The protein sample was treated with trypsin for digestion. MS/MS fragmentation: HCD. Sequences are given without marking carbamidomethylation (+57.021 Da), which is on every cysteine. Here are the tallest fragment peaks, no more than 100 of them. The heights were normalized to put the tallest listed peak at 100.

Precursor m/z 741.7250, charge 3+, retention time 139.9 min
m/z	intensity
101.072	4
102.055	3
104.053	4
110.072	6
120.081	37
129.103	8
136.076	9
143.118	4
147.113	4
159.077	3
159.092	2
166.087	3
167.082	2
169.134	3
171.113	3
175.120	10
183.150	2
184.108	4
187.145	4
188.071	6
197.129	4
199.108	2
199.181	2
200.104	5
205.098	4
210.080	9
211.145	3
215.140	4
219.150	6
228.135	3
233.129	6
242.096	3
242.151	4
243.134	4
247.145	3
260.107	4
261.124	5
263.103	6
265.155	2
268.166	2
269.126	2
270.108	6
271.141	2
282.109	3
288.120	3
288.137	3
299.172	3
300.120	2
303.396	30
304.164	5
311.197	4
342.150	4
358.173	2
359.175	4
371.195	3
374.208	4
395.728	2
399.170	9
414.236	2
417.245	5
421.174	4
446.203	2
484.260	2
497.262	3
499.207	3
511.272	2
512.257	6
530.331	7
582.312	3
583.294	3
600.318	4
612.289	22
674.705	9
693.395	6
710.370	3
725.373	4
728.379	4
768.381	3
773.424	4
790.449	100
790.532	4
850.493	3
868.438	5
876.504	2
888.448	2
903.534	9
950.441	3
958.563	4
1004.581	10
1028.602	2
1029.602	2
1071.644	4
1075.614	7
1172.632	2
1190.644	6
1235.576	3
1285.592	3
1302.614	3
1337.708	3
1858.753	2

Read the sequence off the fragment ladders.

Taking the precursor at m/z 741.7250 with its charge of 3+, we get a neutral mass of 2222.153 Da.

y ladder, read from the C-terminal end, beginning with water plus a proton (19.018):
y1 175.120: +156.102 = R
y2 304.164: +129.044 = E
y3 417.245: +113.081 = L/I
y4 530.331: +113.086 = L/I
y5 693.395: +163.064 = Y
y6 790.449: +97.054 = P
y7 903.534: +113.085 = L/I
y8 1004.581: +101.047 = T
y9 1075.614: +71.033 = A
y10 1190.644: +115.030 = D
y11 1337.708: +147.064 = F
Between the last y ion and the whole peptide (MH+): 885.45 = residues left unassigned

b ladder as read from the N-terminus, with a proton (1.007) as the base:
b2 260.107: +259.100 = maybe C(+57.02) + V, or M + Q; order not shown
b3 359.175: +99.068 = V
b 600.318: +241.143 = maybe L/I + Q; order not shown
b 728.379: +128.061 = Q

Given the precursor mass, the b ion at 728.379 and the y ion at 1337.708 break bonds that are 158.08 apart: maybe A + S, or G + T; order not shown

So far the sequence reads (259.100 Da)V(241.143 Da)Q(158.08 Da)FDATLPYLLER, with masses in place of the unread parts. L stands for leucine or isoleucine, which have the same mass.

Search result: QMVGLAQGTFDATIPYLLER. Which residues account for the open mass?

Gap 259.100 -> QM (259.099)
Gap 241.143 -> GLA (241.143)
Gap 158.08 -> GT (158.069)
Whole peptide: calculated 2222.141 Da, measured 2222.153.

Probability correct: 0.99
Peak annotations: a1 = 101.072 | Imm-E = 102.055 | Imm-M = 104.053 | Imm-F = 120.081 | Imm-Y = 136.076 | int GL-CO = 143.118 | int GT = 159.077 | int GL = 171.113 | y1 = 175.120 | int IP-CO = 183.150 | int TI-CO = 187.145 | int TI-H2O = 197.129 | int AQ = 200.104 | int IP = 211.145 | int TI = 215.140 | int PY-CO = 233.129 | b2-H2O = 242.096 | int GLA = 242.151 | int LE = 243.134 | b2 = 260.107 | int PY = 261.124 | int FD = 263.103 | int DAT-H2O = 270.108 | int DAT = 288.120 | int MVG = 288.137 | y2 = 304.164 | b3-NH3 = 342.150 | int AQGT = 358.173 | b3 = 359.175 | int IPY = 374.208 | y6 2+ = 395.728 | b4-NH3 = 399.170 | y3 = 417.245 | int GTFD = 421.174 | b5-H2O = 511.272 | b5-NH3 = 512.257 | y4 = 530.331 | b6-H2O = 582.312 | b6-NH3 = 583.294 | b6 = 600.318 | y5 = 693.395 | b7-H2O = 710.370 | b7 = 728.379 | y6-NH3 = 773.424 | y6 = 790.449 | b9-H2O = 868.438 | y7 = 903.534 | y8 = 1004.581 | y9 = 1075.614 | y10-H2O = 1172.632 | y10 = 1190.644 | b13-H2O = 1302.614 | y11 = 1337.708